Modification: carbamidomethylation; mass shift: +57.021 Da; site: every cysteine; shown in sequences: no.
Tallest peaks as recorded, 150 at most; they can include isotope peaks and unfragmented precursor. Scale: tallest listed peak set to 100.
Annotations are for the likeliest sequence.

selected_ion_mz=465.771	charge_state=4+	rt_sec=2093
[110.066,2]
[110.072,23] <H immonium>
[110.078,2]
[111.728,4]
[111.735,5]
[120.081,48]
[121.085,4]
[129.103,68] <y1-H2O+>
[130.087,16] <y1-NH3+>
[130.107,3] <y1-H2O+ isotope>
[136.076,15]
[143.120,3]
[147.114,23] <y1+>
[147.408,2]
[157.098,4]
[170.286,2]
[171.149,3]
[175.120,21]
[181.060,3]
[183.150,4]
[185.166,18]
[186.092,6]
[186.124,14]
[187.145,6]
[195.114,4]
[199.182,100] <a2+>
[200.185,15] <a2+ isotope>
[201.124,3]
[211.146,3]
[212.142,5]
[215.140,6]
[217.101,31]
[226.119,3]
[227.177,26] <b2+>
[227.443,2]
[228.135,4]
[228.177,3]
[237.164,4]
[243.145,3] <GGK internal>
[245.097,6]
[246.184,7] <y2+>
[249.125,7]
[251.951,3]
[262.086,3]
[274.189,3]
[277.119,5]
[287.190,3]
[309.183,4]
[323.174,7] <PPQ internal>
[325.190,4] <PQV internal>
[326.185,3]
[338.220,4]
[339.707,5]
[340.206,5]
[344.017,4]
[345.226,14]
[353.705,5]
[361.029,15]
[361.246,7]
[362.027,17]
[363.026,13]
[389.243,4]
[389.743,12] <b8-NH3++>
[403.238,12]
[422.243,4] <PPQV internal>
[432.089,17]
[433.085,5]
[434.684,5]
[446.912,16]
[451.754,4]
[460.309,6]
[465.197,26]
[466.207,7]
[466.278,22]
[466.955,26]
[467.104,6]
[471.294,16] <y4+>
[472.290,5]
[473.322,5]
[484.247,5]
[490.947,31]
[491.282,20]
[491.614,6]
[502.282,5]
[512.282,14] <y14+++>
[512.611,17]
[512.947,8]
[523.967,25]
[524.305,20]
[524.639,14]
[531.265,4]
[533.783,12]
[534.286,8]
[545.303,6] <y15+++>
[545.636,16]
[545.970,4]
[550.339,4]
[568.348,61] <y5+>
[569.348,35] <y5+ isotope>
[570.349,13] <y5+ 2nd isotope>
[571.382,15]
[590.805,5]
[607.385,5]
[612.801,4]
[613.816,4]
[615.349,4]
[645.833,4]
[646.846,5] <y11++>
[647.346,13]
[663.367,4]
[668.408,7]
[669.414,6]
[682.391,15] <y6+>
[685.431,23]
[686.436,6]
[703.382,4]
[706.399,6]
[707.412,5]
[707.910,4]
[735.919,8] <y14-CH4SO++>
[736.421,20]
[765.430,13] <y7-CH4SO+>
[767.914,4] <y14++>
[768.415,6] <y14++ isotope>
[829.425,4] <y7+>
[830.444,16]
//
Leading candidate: LLVGGKLNVHM(+15.99)NPPQVK
Estimated probability: 0.99
Modified residues: oxidation on M11
Molecular formula: C83H142N24O22S
Measured neutral mass: 1859.055 Da

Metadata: organism=Homo sapiens. Protease for the digest: trypsin. Precursors were fragmented using HCD.